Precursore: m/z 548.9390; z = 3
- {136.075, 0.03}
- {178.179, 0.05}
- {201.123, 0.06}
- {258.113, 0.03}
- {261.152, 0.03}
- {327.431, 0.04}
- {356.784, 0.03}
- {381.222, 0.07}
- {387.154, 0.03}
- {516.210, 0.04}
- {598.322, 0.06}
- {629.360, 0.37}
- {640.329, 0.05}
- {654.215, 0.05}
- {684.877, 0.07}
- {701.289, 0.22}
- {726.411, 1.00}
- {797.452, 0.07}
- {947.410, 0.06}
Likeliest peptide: WQEQEFAPPATVNK
P(correct): 90%
Mods: none | Formula: C75H109N19O23 | Calculated monoisotopic mass: 1643.7944 Da | Precursor error: +0.5 ppm | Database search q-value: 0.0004 | Protein match: Heat shock protein 22 (Hsp22, P02515) | Protein positions: 48-61 | Organism: Drosophila melanogaster | Order taken from the database: W1-E5, P9-V12, N13-K14
Fragment annotation:
y2 261.152
y6 629.360
y7 726.411
y8 797.452
b5 701.289
int(TV) 201.123

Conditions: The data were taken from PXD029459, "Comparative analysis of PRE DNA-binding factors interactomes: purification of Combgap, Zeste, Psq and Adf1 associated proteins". In terms of species, the sample is from Drosophila melanogaster. The sample: strain: S2 cells; material: nuclear extract; extract: immunoprecipitation eluate. The digestion used trypsin. Run on Orbitrap Fusion Lumos.